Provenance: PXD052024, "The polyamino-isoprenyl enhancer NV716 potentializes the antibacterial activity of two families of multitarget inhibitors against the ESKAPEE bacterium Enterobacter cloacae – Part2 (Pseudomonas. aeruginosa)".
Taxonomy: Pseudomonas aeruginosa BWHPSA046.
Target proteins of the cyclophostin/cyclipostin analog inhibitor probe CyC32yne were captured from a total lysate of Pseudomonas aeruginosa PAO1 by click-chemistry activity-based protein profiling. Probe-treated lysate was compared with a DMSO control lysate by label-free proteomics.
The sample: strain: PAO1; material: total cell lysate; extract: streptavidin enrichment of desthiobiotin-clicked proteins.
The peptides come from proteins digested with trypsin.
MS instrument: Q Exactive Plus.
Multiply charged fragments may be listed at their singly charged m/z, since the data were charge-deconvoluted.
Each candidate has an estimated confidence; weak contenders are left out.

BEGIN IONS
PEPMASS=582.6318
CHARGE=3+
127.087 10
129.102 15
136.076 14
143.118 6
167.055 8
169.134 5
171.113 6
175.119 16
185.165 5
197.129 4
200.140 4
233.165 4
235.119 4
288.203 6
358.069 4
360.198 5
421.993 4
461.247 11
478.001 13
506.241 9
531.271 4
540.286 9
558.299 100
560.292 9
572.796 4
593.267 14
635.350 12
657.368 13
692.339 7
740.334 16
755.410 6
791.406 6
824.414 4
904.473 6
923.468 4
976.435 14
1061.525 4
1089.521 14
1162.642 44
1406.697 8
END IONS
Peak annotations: {"175.119": "y1", "360.198": "y4", "461.247": "y5", "558.299": "y6", "657.368": "y7", "976.435": "b9", "1089.521": "b10", "540.286": "y6-18", "1061.525": "a10", "143.118": "int. GI-28", "169.134": "int. VP-28", "171.113": "int. GI", "197.129": "int. VP"}
Assignment: SKNEPFESGIVPTGGAR
Est. probability: 0.90
Theoretical neutral mass: 1744.8744 Da; Mass error: -0.5 ppm; Matched intensity: 46%; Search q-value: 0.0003; Protein: NADH-quinone oxidoreductase subunit A 2 (nuoA2, Q9I0K1); Position in protein: 43-59; Organism: Pseudomonas aeruginosa; Stretches of unproven order: S1-G9, G14-A16